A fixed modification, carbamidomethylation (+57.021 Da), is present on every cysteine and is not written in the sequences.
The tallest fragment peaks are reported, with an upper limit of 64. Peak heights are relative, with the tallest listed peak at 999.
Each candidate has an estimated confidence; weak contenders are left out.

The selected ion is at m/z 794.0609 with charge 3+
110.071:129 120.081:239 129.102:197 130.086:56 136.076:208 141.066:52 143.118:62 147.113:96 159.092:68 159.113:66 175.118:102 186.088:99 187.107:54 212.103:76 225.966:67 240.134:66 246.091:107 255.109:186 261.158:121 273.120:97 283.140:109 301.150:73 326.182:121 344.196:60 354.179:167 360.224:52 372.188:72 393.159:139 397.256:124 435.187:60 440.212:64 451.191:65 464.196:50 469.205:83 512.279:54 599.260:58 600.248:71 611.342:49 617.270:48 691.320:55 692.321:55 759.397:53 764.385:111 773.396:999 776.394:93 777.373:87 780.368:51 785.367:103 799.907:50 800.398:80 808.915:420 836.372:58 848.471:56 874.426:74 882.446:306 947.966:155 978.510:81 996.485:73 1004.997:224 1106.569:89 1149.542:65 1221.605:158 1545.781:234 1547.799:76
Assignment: GGASVNMFAPNIDQMHVVDHLK
Estimated probability: 90%
Other contenders: n/a
Calculated monoisotopic mass: 2379.1464 Da; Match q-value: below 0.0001; Neutral mass: 2379.161 Da; Order taken from the database: G1-A3, P10-I12, M15-V18, H20-L21
Fragment matches: 110.071: imm(H), 120.081: imm(F), 129.102: y1-H2O, 130.086: y1-NH3, 147.113: y1, 159.113: int SV-CO, 186.088: b3, 187.107: int SV, 212.103: int PN, 246.091: int NM, 255.109: b4-H2O, 273.120: b4, 283.140: int APN, 301.150: int SVN, 344.196: a5, 354.179: b5-H2O, 372.188: b5, 393.159: int NMF, 397.256: y3, 440.212: int PNID, 464.196: int NMFA, 469.205: b6-NH3, 512.279: y4, 599.260: b7-H2O, 600.248: b7-NH3, 617.270: b7, 764.385: y13-H2O++, 773.396: y13++, 799.907: y14-H2O++, 800.398: y14-NH3++, 808.915: y14++, 882.446: y15++, 947.966: y16++, 978.510: y8, 996.485: y17-NH3++, 1004.997: y17++, 1106.569: y9, 1221.605: y10, 1545.781: y13

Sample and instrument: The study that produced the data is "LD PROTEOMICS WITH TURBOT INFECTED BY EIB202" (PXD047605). Taxonomy: Scophthalmus maximus. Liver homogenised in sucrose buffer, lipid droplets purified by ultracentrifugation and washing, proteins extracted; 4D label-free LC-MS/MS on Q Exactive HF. Conditions of this sample: material: liver lipid droplets; time: 48 hours post-injection; treatment: PBS injection (control). Protease for the digest: trypsin. For these measurements the instrument was Q Exactive HF and fragmentation was done by HCD.